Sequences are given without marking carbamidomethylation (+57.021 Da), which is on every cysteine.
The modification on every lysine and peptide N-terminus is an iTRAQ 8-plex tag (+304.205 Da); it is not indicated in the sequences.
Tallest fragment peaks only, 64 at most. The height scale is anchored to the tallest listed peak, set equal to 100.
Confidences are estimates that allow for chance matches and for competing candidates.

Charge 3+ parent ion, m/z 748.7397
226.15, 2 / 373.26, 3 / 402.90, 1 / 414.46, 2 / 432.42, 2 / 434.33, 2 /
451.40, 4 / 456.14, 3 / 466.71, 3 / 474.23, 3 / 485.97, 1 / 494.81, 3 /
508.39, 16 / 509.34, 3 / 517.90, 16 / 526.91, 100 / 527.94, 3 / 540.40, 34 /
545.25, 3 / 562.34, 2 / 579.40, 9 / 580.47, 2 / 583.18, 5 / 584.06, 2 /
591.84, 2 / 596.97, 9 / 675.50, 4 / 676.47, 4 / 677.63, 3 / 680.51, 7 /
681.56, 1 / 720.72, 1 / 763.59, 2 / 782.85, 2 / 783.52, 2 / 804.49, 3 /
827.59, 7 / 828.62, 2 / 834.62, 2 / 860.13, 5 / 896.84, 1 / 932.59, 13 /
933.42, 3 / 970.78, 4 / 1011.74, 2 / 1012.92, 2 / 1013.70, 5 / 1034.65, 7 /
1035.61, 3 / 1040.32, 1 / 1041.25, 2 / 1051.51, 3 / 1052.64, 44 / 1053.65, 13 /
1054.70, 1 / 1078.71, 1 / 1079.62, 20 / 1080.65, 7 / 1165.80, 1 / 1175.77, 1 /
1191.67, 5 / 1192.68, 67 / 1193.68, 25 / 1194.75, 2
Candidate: EQIEQFIPQM[Oxidation]TAGK [very strong, 99%]
Theoretical neutral mass: 2243.2081 Da; Bond coverage: 10 of 13; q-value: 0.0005; Source protein: Long-chain specific acyl-CoA dehydrogenase, mitochondrial (Acadl, P15650); Position in protein: 152-165; Measured neutral mass: 2243.197 Da; Residues whose order the peaks leave open: E1-I3, P8-Q9
Peak assignments:
| m/z | ion |
|---|---|
| 451.40 | y1 +K |
| 226.15 | y1++ |
| 508.39 | y2 +G |
| 579.40 | y3 +A |
| 680.51 | y4 +T |
| 827.59 | y5 +M[Oxidation] |
| 1052.64 | y7 +PQ |
| 526.91 | y7++ |
| 675.50 | b3 +EQI |
| 804.49 | b4 +E |
| 932.59 | b5 +Q |
| 1079.62 | b6 +F |
| 540.40 | b6++ |
| 1192.68 | b7 +I |
| 596.97 | b7++ |
| 1034.65 | y7-H2O |
| 517.90 | y7-H2O++ |
| 860.13 | b12-H2O++ |
| 509.34 | y2 M+1 |
| 580.47 | y3 M+1 |
| 681.56 | y4 M+1 |
| 828.62 | y5 M+1 |
| 933.42 | b5 M+1 |
| 1053.65 | y7 M+1 |
| 1080.65 | b6 M+1 |
| 1193.68 | b7 M+1 |

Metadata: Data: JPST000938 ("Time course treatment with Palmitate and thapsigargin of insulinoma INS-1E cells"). Species sampled: Rattus rattus. The sample: material: INS-1E insulinoma cells; strain: INS-1E. Peptides were produced with trypsin as the protease. MS2 spectra: CID, acquired on LTQ Orbitrap Velos. MS2 resolution: low (0.5 m/z tolerance).